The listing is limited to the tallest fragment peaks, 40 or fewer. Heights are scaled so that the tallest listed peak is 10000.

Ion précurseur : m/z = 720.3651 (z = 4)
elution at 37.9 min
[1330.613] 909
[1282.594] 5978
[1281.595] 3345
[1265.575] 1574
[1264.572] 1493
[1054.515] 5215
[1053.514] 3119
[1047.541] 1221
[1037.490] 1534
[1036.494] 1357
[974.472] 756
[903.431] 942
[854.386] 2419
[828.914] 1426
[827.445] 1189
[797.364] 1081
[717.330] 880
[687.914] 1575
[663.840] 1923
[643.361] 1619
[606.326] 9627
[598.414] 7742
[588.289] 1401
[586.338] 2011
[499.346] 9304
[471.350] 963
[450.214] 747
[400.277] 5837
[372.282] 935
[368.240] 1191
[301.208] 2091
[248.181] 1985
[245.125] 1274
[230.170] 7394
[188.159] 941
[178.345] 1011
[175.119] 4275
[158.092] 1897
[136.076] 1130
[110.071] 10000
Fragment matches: 175.12: y1 +R, 588.29: y6, 717.33: y7 +E, 903.43: y9 +SV, 974.47: y10 +A, 1330.61: y14, 828.91: y17 2+ +LGR, 301.21: b1 +[TMT6plex]-A, 400.28: b2 +V, 499.35: b3 +V, 598.41: b4 +V, 368.24: b5 2+ +H, 158.09: y1-NH3, 372.28: a2, 471.35: a3, 110.07: imm H, 230.17: whole tag
Hits:
  [TMT6plex]-AVVVHAGEDDLGRGGNQASVENGNAGR - 90%
Mods: a TMT 6/10/11-plex tag on the N-terminus
Chemical formula: C114[13C]4H193N40[15N]O43
Explained intensity: 52%
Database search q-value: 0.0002

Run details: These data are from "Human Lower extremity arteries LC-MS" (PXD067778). Biological source: Homo sapiens. Recorded for this sample: material: lower extremity artery. Protease for the digest: trypsin. The measurements used TripleTOF 5600 as the mass spectrometer and HCD for fragmentation.